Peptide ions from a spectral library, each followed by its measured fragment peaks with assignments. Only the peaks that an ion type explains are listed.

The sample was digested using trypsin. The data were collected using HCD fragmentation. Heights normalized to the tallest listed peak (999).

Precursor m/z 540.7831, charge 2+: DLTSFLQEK
147.112[89] (y1+)
201.123[999] (a2+)
215.139[23] (internal-LT)
229.118[243] (b2+)
242.150[64] (internal-LQ)
258.145[61] (y2-H2O+)
276.157[68] (y2+)
312.154[64] (b3-H2O+)
318.146[75] (internal-TSF-H2O)
330.167[27] (b3+)
336.156[73] (internal-TSF)
371.194[29] (internal-LQE)
386.203[88] (y3-H2O+)
387.188[114] (y3-NH3+)
404.216[92] (y3+)
517.298[150] (y4+)
664.367[195] (y5+)
751.398[289] (y6+)
852.449[308] (y7+)
Reliability: 0.99

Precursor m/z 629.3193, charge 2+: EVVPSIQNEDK
147.112[34] (y1+)
157.097[59] (internal-PS-CO)
185.092[103] (internal-PS)
201.123[581] (a2+)
211.107[125] (b2-H2O+)
229.118[629] (b2+)
262.140[56] (y2+)
280.165[26] (internal-PSI-H2O)
298.176[21] (internal-PSI)
328.185[33] (b3+)
426.233[80] (internal-PSIQ)
465.729[407] (y8++)
505.224[128] (y4+)
616.262[89] (y5-NH3+)
633.285[118] (y5+)
669.323[60] (internal-PSIQNE)
746.367[162] (y6+)
833.399[219] (y7+)
913.432[66] (y8-NH3+)
930.451[999] (y8+)
1029.523[99] (y9+)
Reliability: 0.99

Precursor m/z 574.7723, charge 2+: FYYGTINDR
175.119[205] (y1+)
283.143[815] (a2+)
311.138[127] (b2+)
387.161[63] (y3-NH3+)
404.189[69] (y3+)
517.272[98] (y4+)
657.330[55] (y6-H2O+)
675.339[599] (y6+)
820.398[96] (y7-H2O+)
821.382[64] (y7-NH3+)
838.404[999] (y7+)
1001.470[124] (y8+)
Reliability: 0.99